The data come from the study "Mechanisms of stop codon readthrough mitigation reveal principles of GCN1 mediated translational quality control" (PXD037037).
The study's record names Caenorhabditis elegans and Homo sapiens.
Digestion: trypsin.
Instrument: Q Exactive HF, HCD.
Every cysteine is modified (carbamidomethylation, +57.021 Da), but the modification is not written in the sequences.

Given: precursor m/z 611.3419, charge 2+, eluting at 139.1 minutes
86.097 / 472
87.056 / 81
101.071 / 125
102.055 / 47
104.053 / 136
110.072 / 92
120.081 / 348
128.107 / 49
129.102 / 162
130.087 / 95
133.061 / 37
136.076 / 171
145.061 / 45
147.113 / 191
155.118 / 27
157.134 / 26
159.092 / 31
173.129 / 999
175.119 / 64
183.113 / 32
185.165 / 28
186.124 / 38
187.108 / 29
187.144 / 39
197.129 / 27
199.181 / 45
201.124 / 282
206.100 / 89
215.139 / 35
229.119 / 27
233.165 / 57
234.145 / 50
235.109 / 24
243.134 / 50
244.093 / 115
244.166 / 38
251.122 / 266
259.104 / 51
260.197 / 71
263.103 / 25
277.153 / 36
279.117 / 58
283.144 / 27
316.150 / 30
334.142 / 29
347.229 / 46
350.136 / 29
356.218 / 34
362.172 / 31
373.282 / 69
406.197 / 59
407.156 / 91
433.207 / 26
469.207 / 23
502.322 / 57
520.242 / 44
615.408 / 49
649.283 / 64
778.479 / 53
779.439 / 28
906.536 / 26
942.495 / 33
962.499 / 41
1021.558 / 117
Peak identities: 86.097 -> Imm-L/I, 101.071 -> Imm-Q, 102.055 -> Imm-E, 129.102 -> y1-H2O, 130.087 -> y1-NH3, 136.076 -> Imm-Y, 147.113 -> y1, 173.129 -> a2, 183.113 -> b2-H2O, 201.124 -> b2, 215.139 -> internal LE-CO, 243.134 -> internal LE, 244.093 -> internal DQ, 260.197 -> y2, 277.153 -> internal YL, 316.150 -> b3, 356.218 -> internal LEL, 373.282 -> y3, 406.197 -> internal YLE, 407.156 -> internal DQY, 502.322 -> y4, 520.242 -> internal DQYL, 615.408 -> y5, 778.479 -> y6, 906.536 -> y7, 1021.558 -> y8
Best hit: TVDQYLELLK
Est. probability: 0.99
Molecular formula: C56H92N12O18; Calculated mass: 1220.6653 Da; Mass error: +3.3 ppm; Cleavages seen: 8 of 9; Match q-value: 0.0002; Species: Caenorhabditis elegans; Observed mass: 1220.669 Da; Residues the ladder does not order: T1-V2